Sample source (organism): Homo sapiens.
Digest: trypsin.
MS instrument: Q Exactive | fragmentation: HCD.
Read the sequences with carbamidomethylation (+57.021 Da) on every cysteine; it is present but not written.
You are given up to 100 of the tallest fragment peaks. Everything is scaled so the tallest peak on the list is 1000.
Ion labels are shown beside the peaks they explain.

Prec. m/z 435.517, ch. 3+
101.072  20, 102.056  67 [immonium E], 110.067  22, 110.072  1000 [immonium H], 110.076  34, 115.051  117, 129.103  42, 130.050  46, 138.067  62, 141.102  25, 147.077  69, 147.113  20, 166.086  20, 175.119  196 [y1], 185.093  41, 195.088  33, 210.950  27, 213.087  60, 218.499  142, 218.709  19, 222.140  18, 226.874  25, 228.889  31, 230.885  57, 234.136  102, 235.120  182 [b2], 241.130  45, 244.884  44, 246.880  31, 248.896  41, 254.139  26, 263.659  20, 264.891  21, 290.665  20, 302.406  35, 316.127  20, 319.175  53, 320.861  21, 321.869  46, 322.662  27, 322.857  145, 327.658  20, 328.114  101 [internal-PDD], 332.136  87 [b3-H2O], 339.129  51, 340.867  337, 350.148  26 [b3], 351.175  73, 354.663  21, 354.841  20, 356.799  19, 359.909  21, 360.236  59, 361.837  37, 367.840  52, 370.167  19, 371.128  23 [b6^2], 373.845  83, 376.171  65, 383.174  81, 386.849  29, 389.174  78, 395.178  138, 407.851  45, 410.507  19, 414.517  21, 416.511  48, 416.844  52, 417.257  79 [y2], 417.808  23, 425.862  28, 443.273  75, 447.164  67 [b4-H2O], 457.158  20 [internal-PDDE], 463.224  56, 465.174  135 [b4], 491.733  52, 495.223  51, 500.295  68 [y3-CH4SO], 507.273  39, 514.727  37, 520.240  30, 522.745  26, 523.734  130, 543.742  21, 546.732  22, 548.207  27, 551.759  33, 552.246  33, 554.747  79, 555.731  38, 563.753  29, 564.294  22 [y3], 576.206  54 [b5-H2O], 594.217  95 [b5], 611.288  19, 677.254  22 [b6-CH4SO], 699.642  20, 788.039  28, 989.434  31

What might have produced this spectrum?
HPDDEM(+15.99)M(+15.99)K(+114.04)R 99%